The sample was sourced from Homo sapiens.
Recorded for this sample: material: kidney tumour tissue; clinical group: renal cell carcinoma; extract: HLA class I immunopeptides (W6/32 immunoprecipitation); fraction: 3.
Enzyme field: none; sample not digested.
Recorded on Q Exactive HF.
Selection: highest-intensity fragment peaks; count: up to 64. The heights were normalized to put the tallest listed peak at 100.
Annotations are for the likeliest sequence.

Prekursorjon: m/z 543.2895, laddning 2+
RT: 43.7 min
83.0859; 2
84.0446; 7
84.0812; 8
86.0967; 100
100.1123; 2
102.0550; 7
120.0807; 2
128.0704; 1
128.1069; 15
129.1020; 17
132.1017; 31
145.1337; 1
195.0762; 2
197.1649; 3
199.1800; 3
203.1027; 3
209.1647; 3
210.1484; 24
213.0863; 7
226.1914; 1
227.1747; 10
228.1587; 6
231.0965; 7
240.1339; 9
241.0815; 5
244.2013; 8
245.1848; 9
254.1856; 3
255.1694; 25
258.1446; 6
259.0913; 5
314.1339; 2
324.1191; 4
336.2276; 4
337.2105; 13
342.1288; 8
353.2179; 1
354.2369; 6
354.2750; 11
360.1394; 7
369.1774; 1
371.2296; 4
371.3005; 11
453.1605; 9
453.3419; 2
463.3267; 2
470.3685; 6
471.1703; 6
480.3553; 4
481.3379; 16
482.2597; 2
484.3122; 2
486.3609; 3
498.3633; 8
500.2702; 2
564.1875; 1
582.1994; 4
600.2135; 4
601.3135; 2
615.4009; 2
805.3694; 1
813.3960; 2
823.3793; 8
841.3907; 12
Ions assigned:
y1	132.10
y2	245.18
y4	486.36
y5	615.40
b2	241.08
b3	342.13
b4	471.17
b5	600.21
b7	841.39
y2-H2O	227.17
b3-H2O	324.12
b4-H2O	453.16
b5-H2O	582.20
b7-H2O	823.38
a1	84.04
a2	213.09
a3	314.13
a7	813.40
internal-ET-CO	203.10
internal-ET	231.10
internal-EK-H2O	240.13
internal-EK	258.14
internal-EE	259.09
internal-EKI-H2O	353.22
internal-ETE	360.14
internal-EKI	371.23
internal-EKIL	484.31
internal-EEKI	500.27
immonium K-NH3	84.08
immonium L/I	86.10
immonium E	102.06
Best hit: [Gln->pyro-Glu]-QETEEKILL (confidence 0.99)
Monoisotopic mass: 1084.5652 Da | Mass error: -0.7 ppm | Explained intensity: 58% | Backbone bonds with an ion: 6 of 8 | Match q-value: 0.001 | Protein's organism: Homo sapiens | Observed mass: 1084.564 Da | Residues the ladder does not order: Q1-E2, K6-I7